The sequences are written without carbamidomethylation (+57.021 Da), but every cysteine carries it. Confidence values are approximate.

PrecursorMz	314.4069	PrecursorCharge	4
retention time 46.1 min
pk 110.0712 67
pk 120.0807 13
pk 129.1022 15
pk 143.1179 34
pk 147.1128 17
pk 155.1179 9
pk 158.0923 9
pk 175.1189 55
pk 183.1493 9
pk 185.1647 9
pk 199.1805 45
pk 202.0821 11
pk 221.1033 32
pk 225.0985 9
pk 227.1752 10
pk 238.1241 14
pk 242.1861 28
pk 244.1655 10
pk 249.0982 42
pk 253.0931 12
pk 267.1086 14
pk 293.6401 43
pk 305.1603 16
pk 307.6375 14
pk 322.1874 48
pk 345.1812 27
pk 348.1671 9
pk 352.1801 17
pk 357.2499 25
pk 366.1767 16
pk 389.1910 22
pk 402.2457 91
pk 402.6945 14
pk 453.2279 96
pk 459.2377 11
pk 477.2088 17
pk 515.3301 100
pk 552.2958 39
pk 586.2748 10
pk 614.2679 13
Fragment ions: y1 175.1189, y2 322.1874, y3 453.2279, y4 552.2958, y5++ 345.1812, y6++ 402.6945, y7++ 459.2377, y8+++ 352.1801, y1-NH3 158.0923, y2-NH3 305.1603, int(HLD) 366.1767, Imm-H 110.0712, Imm-F 120.0807
Best match: AEHLDHVMFR
ID confidence: very strong
PTMs: none | Elemental formula: C55H83N17O15S | Monoisotopic mass: 1253.5975 Da | Precursor mass error: +0.8 ppm | Bonds covered: 8 of 9 | Organism: Homo sapiens

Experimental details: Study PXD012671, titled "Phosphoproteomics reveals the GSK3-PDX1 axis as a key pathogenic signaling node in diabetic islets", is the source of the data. The study's record names Homo sapiens and Mus musculus. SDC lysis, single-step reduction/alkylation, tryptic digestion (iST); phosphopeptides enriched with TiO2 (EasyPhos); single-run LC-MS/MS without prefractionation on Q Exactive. The peptides come from proteins digested with trypsin. Mass spectrometer Q Exactive, fragmentation HCD.